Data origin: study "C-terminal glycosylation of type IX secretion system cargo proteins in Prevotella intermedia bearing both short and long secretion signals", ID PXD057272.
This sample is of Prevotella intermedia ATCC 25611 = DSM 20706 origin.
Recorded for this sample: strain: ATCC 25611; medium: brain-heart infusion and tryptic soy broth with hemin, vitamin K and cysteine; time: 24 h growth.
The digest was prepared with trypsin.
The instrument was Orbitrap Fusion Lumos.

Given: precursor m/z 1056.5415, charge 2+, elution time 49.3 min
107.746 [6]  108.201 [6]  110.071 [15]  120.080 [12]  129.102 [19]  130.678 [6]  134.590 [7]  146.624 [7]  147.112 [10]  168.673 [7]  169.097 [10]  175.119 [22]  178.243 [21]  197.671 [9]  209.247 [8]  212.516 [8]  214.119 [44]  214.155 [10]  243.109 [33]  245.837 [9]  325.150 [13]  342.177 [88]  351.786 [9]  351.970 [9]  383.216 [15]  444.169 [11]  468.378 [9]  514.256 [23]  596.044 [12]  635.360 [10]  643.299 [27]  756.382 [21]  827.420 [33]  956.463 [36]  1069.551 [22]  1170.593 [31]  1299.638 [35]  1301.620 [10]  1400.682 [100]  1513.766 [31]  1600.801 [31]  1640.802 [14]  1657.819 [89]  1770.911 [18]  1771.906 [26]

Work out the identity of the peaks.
{"110.07": "imm(H)", "175.12": "y1", "214.12": "b2", "243.11": "internal-NQ", "325.15": "b3-17", "342.18": "b3", "383.22": "y3", "514.26": "y4", "643.30": "y5", "756.38": "y6", "827.42": "y7", "956.46": "y8", "1069.55": "y9", "1170.59": "y10", "1299.64": "y11", "1400.68": "y12", "1513.77": "y13", "1600.80": "y14", "1640.80": "y15-17", "1657.82": "y15", "1770.91": "y16", "1771.91": "y16 isotope"}

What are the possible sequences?
VNQIGSLTETLEAIEMAHR (0.99)

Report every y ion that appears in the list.
y1, y3, y4, y5, y6, y7, y8, y9, y10, y11, y12, y13, y14, y15 and y16.